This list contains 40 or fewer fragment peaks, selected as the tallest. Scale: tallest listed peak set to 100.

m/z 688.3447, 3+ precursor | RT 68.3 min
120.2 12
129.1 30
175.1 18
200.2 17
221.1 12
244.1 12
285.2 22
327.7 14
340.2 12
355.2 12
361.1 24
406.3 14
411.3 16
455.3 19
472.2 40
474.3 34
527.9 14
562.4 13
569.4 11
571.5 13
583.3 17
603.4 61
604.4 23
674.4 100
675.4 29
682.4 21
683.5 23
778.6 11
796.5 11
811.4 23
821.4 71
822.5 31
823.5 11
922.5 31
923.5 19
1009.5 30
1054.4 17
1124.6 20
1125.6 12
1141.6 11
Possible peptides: {"AKGTNPLEQDSTFAELWR": "99%"}
Theoretical neutral mass: 2062.0120 Da
Intensity explained: 87%
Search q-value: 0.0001
Source protein: Glutamate receptor ionotropic, delta-1 (Grid1, Q61627)
Residues: 693-710
Order not shown by the fragments: A1-K2, T4-N5
Explained peaks: 175.1 is y1 | 361.1 is y2 | 474.3 is y3 | 603.4 is y4 | 674.4 is y5 | 821.4 is y6 | 411.3 is y6^2 | 922.5 is y7 | 1009.5 is y8 | 1124.6 is y9 | 796.5 is y13^2 | 200.2 is b2 | 129.1 is b3^2 | 472.2 is b5 | 569.4 is b6 | 285.2 is b6^2 | 682.4 is b7 | 811.4 is b8 | 406.3 is b8^2 | 1054.4 is b10 | 527.9 is b10^2 | 1141.6 is b11 | 571.5 is b11^2 | 340.2 is b4-H2O | 455.3 is b5-NH3 | 562.4 is b11-H2O^2 | 604.4 is y4 iso1 | 675.4 is y5 iso1 | 822.5 is y6 iso1 | 923.5 is y7 iso1 | 1125.6 is y9 iso1

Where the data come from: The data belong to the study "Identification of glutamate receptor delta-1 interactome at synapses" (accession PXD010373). Material from Mus musculus was analysed. Sample details: strain: Swiss; material: brain synaptic membrane fraction; time: postnatal day 15; extract: immunoprecipitation, on-bead tryptic digest. The protease used was trypsin. Run on Orbitrap Fusion Lumos, fragmented with HCD. Fragment masses are of low resolution, good to about 0.5 m/z.